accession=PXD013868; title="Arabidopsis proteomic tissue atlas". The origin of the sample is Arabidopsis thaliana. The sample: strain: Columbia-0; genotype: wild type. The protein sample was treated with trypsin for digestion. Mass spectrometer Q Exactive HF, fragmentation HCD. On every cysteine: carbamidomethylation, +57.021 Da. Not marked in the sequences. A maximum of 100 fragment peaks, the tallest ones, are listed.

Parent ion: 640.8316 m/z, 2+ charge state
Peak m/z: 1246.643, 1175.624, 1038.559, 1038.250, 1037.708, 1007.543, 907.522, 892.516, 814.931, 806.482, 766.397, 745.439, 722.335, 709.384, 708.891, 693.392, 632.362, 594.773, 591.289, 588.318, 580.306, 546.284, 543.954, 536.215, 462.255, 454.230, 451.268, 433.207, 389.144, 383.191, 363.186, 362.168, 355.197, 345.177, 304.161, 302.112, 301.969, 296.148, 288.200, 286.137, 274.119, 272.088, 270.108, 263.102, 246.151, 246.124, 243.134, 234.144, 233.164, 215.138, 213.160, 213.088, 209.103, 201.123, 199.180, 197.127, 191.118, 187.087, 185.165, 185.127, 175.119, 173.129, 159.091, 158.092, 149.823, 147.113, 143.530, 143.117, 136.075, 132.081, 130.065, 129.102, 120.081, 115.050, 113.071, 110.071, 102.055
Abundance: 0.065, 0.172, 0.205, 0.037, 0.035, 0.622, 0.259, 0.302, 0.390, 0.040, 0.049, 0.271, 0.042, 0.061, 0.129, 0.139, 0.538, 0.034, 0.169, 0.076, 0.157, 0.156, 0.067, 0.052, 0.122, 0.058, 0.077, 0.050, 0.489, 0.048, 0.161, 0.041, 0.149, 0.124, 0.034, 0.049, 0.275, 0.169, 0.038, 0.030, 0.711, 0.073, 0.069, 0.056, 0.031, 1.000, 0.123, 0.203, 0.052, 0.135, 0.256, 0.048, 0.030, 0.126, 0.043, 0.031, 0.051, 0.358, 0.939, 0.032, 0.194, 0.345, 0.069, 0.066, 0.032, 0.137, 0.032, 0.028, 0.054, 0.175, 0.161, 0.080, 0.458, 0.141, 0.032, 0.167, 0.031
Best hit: SWDFLGLVESK [99%]
Molecular formula: C60H89N13O18
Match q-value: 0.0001
Order taken from the database: S1-W2, G6-L7
Marked peaks: 147.113 y1+, 234.144 y2+, 363.186 y3+, 462.255 y4+, 632.362 y6+, 745.439 y7+, 892.516 y8+, 1007.543 y9+, 274.119 b2+, 389.144 b3+, 536.215 b4+, 129.102 y1-H2O+, 345.177 y3-H2O+, 1175.624 y10-H2O+, 588.318 y10-H2O++, 246.124 a2+, 185.165 int. LV-CO, 213.160 int. LV, 263.102 int. DF, 302.112 int. WD, 433.207 int. DFLG, 102.055 immonium E, 120.081 immonium F, 159.091 immonium W